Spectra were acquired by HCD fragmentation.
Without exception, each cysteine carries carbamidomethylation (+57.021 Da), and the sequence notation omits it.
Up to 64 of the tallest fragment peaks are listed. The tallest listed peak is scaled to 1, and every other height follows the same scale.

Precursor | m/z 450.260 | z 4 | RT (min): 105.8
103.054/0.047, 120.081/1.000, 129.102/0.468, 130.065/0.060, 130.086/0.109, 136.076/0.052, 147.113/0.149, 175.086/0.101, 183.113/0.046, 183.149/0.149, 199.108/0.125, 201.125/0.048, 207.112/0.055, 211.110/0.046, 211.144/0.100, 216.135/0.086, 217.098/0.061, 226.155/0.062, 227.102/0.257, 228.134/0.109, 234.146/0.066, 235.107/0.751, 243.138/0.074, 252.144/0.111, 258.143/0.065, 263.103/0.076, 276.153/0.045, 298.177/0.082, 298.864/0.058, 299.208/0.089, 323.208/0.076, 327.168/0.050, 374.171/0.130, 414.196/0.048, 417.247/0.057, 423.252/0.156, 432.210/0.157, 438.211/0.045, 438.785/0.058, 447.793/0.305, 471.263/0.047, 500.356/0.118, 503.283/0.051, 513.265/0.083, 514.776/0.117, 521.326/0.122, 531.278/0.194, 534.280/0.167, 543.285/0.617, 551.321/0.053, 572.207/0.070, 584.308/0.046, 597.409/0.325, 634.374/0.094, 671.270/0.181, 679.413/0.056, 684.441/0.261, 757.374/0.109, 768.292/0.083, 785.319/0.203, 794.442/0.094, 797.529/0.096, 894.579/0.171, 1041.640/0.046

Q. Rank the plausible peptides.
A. SKESVPEFPLSPPKKK
How sure: very strong

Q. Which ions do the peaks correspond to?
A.
  120.08 Imm-F
  129.10 y1-H2O
  130.09 y1-NH3
  147.11 y1
  183.11 LS-H2O internal
  183.15 PL-CO internal
  199.11 b2-NH3
  201.13 LS internal
  211.14 PL internal
  216.14 b2
  226.16 PK internal
  227.10 PE internal
  258.14 KE internal
  298.18 PLS internal
  298.86 y8+++
  299.21 y5++
  323.21 PPK internal
  327.17 b3-H2O
  374.17 PEF internal
  414.20 b4-H2O
  423.25 y11+++
  432.21 b4
  438.79 y8-H2O++
  447.79 y8++
  500.36 y4
  503.28 a5
  513.27 b5-H2O
  521.33 y9++
  531.28 b5
  584.31 PEFPL internal
  597.41 y5
  634.37 y11++
  684.44 y6
  757.37 b7
  797.53 y7
  894.58 y8
  1041.64 y9

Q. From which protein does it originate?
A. Stathmin (STMN1, P16949), residues 28 to 43.

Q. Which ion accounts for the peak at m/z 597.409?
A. m/z: 597.409 | Ion: y5 | Description: the last 5 residues (PPKKK), charge 1+

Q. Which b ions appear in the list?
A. b2, b4, b5 and b7.